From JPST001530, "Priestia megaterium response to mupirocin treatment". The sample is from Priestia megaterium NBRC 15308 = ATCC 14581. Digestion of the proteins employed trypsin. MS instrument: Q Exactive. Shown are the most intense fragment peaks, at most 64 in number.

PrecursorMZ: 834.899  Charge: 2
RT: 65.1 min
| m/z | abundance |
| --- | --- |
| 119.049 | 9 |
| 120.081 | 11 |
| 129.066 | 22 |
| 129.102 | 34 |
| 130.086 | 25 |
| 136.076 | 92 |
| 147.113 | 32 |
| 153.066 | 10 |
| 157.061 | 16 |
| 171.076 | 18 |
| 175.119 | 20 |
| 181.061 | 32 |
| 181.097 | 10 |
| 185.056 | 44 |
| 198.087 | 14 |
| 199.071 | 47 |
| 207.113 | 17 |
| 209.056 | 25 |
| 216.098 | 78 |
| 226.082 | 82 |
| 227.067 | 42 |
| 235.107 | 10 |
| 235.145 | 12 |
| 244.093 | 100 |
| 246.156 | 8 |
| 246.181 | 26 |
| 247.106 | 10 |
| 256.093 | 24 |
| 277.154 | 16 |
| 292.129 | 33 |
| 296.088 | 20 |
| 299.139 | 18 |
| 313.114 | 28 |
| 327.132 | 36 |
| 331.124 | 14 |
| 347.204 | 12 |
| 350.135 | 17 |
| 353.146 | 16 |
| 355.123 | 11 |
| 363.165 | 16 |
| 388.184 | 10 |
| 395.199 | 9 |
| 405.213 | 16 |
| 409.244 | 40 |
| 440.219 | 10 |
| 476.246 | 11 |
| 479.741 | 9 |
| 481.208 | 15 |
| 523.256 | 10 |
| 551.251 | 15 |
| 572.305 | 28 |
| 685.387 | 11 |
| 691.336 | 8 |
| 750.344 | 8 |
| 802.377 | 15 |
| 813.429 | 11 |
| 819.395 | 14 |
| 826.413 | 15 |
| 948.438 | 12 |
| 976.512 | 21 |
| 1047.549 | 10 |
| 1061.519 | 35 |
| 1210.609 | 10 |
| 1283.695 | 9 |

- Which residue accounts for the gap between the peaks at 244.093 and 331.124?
  It works out to 87.031, which fits serine (S) (residue mass 87.032).

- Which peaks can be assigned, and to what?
  y(1)-H2O = 129.102, y(1)-NH3 = 130.086, imm Y = 136.076, y(1) = 147.113, int. YA-CO = 207.113, a(2) = 216.098, b(2)-H2O = 226.082, b(2)-NH3 = 227.067, int. YA = 235.107, b(2) = 244.093, y(2) = 246.181, int. LY = 277.154, int. QY = 292.129, int. YY-CO = 299.139, b(3)-H2O = 313.114, int. YY = 327.132, b(3) = 331.124, int. QYA = 363.165, int. YQL = 405.213, y(3) = 409.244, int. LYY = 440.219, y(4) = 572.305, y(5) = 685.387, y(7) = 976.512, y(8) = 1047.549, y(9) = 1210.609

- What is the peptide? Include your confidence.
  NESQYAYQLYYVK (secure)

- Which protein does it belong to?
  Oligopeptide-binding protein oppA (oppA, A0A0B6AJB9), residues 138 to 150.

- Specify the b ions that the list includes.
  b2 and b3.